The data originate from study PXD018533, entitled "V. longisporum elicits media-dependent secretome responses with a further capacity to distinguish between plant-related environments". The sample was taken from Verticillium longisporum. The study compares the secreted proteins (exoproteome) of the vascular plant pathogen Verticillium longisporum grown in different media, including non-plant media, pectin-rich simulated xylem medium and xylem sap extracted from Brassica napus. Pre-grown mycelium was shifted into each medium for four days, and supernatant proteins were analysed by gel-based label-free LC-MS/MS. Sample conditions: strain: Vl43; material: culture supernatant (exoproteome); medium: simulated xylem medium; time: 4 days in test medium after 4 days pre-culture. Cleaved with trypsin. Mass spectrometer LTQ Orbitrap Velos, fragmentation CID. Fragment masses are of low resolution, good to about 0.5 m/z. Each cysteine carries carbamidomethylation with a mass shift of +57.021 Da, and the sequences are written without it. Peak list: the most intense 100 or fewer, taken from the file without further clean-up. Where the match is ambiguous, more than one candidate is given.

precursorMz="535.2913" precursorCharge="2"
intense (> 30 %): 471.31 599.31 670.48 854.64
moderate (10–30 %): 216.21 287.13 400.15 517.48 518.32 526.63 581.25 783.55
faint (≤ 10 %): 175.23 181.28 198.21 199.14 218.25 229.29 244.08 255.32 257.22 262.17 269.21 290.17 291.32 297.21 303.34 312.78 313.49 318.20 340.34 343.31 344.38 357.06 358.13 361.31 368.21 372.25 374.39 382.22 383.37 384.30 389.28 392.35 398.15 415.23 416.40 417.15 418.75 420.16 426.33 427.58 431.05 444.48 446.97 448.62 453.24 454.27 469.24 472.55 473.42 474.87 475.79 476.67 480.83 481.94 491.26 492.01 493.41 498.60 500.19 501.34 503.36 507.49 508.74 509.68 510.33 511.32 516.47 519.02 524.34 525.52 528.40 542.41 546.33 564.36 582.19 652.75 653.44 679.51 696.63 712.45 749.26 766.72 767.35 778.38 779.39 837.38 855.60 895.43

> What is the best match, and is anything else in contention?
SQALQAPAQR
Probability correct: 0.99

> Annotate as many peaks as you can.
y1 +R: 175.23
y2 +Q: 303.34
y3 +A: 374.39
y4 +P: 471.31
y5 +A: 542.41
y6 +Q: 670.48
y7 +L: 783.55
y8 +A: 854.64
b2 +SQ: 216.21
b3 +A: 287.13
b4 +L: 400.15
b6 +QA: 599.31
b9 +PAQ: 895.43
y5-H2O: 524.34
y5-NH3: 525.52
b2-NH3: 199.14
b4-H2O: 382.22
b5-H2O: 510.33
b6-H2O: 581.25
a4: 372.25
precursor-H2O^2: 526.63
y8 iso1: 855.60